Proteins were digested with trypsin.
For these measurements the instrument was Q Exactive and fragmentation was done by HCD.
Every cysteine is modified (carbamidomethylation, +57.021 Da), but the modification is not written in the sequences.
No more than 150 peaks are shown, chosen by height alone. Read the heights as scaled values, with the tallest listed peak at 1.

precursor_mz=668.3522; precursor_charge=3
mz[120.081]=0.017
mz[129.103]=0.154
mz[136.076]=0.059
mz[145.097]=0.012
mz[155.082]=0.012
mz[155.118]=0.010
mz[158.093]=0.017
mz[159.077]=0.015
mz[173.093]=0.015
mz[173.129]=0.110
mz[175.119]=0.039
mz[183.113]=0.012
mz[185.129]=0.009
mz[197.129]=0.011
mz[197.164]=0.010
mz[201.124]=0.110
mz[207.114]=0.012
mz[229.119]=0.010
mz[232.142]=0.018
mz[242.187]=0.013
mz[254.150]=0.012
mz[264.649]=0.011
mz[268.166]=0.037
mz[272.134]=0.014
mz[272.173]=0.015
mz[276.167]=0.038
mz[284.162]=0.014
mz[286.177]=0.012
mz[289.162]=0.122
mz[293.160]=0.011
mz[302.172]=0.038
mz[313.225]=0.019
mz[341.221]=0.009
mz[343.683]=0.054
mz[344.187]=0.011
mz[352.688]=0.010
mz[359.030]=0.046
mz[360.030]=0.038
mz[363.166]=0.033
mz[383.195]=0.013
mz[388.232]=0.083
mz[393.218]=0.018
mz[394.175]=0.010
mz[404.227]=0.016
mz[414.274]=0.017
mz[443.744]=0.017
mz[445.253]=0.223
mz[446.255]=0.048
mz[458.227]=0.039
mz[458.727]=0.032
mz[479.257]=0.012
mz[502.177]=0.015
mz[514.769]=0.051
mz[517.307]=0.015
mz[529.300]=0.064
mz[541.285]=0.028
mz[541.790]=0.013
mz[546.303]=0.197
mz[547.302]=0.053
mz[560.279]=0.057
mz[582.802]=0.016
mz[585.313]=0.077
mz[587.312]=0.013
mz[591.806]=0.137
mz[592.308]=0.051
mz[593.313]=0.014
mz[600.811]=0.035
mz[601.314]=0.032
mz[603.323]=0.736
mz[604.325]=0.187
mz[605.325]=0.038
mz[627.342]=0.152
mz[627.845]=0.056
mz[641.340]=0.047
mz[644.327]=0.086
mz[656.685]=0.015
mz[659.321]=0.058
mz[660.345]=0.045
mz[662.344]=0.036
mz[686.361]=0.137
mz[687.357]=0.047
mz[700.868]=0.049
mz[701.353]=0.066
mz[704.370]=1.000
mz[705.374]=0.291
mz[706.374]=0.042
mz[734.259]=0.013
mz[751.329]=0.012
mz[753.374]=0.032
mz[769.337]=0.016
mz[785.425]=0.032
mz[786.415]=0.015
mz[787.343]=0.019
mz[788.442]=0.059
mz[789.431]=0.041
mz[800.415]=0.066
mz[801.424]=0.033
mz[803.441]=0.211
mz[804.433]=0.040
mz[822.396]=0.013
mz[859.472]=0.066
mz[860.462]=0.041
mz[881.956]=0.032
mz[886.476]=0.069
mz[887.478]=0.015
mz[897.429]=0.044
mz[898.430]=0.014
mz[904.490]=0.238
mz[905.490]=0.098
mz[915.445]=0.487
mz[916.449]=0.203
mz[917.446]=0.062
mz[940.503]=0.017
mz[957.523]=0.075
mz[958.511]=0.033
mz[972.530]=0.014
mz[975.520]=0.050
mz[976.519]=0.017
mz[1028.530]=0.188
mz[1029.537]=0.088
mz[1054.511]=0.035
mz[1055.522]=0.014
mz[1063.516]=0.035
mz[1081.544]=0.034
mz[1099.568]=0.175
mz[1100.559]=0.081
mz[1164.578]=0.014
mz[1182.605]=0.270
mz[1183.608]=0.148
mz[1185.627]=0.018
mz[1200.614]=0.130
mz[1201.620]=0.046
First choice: KLATDN[Deamidated]GVDLATVTGTGVGGR
Match confidence: 99%
Mods: deamidation on N6
Error: +0.8 ppm
Explained intensity: 82%
Backbone bonds with an ion: 19 of 20
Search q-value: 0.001
Observed mass: 2002.035 Da
Residues whose order the peaks leave open: K1-L2
Fragment ions:
145.097 internal AT-28
155.082 internal AT-18
158.093 y1-17
159.077 internal TG
173.093 internal AT
173.129 internal TV-28
175.119 y1
183.113 internal TV-18
185.129 internal LA
201.124 internal TV
229.119 internal DL
232.142 y2
242.187 b2
264.649 y6-18^2
268.166 internal LAT-18
272.134 y3-17
284.162 internal TVT-18
286.177 internal LAT
289.162 y3
293.160 y7-18^2
302.172 internal TVT
313.225 b3
343.683 y8-18^2
344.187 y8-18^2 isotope
352.688 y8^2
388.232 y4
393.218 y9-18^2
414.274 b4
443.744 y10-18^2
445.253 y5
446.255 y5 isotope
458.227 b9^2
458.727 b9^2 isotope
479.257 y11-18^2
514.769 b10^2
529.300 b5
541.285 b11-18^2
541.790 b11-18^2 isotope
546.303 y6
547.302 y6 isotope
585.313 y7-18
591.806 b12-18^2
592.308 b12-18^2 isotope
600.811 b12^2
601.314 b12^2 isotope
603.323 y7
604.325 y7 isotope
605.325 y7 2nd isotope
641.340 b13-18^2
644.327 b6
662.344 precursor-18^3
686.361 y8-18
700.868 b14^2
701.353 b7
704.370 y8
705.374 y8 isotope
706.374 y8 2nd isotope
785.425 y9-18
786.415 y9-17
800.415 b8
801.424 b8 isotope
803.441 y9
886.476 y10-18
887.478 y10-18 isotope
897.429 b9-18
898.430 b9-18 isotope
904.490 y10
905.490 y10 isotope
915.445 b9
916.449 b9 isotope
917.446 b9 2nd isotope
957.523 y11-18
975.520 y11
976.519 y11 isotope
1028.530 b10
1029.537 b10 isotope
1099.568 b11
1182.605 b12-18
1183.608 b12-18 isotope
1185.627 y13-18
1200.614 b12
1201.620 b12 isotope